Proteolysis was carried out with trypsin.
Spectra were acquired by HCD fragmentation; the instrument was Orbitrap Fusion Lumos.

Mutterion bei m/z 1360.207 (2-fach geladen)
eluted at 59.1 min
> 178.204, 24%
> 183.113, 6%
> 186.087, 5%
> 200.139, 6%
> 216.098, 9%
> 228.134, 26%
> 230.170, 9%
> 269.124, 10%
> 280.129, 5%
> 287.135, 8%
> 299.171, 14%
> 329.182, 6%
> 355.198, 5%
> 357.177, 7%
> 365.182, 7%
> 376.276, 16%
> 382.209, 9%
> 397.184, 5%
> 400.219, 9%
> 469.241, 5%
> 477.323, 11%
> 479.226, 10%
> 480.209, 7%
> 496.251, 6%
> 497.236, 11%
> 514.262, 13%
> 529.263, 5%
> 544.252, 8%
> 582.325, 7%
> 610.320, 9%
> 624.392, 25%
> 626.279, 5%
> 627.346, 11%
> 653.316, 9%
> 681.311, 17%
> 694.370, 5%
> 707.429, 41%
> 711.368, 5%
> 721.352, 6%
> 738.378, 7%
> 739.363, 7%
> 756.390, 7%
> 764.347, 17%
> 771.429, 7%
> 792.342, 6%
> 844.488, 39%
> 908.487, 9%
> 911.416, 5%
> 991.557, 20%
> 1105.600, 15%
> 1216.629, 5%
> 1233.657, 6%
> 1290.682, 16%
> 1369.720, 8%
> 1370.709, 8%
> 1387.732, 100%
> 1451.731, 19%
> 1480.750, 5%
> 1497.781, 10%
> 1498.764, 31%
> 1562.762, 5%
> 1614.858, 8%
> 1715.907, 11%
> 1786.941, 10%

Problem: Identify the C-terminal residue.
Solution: Lysine [K].

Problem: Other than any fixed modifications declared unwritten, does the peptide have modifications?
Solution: Yes. The peptide carries the following: oxidation on M19 and a TMT 6/10/11-plex tag on K22.

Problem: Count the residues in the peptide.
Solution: 22 residues in total.

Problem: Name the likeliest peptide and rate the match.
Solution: {"LNATNIELATVQPGQNFHM(+15.99)FTK(+229.16)": "high"}

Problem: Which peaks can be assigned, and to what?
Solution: 200.139 is a2 | 228.134 is b2 | 230.170 is cleaved tag | 269.124 is int(NAT-H2O) | 287.135 is int(NAT) | 299.171 is b3 | 329.182 is int(TNI) | 357.177 is int(NIE) | 376.276 is y1 | 382.209 is b4-H2O | 397.184 is int(PGQN) | 400.219 is b4 | 477.323 is y2 | 496.251 is b5-H2O | 497.236 is b5-NH3 | 514.262 is b5 | 544.252 is int(PGQNF) | 610.320 is b6-NH3 | 624.392 is y3 | 627.346 is b6 | 681.311 is int(PGQNFH) | 707.429 is y4-CH4SO | 738.378 is b7-H2O | 739.363 is b7-NH3 | 756.390 is b7 | 771.429 is y4 | 844.488 is y5-CH4SO | 908.487 is y5 | 991.557 is y6-CH4SO | 1105.600 is y7-CH4SO | 1233.657 is y8-CH4SO | 1290.682 is y9-CH4SO | 1387.732 is y10-CH4SO | 1451.731 is y10 | 1562.762 is y11-NH3 | 1614.858 is y12-CH4SO | 1715.907 is y13-CH4SO | 1786.941 is y14-CH4SO

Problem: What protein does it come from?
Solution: Proteasome subunit alpha type-5 (Psma5, Q9Z2U1), residues 210 to 231.

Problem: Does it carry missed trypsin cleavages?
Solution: None were missed.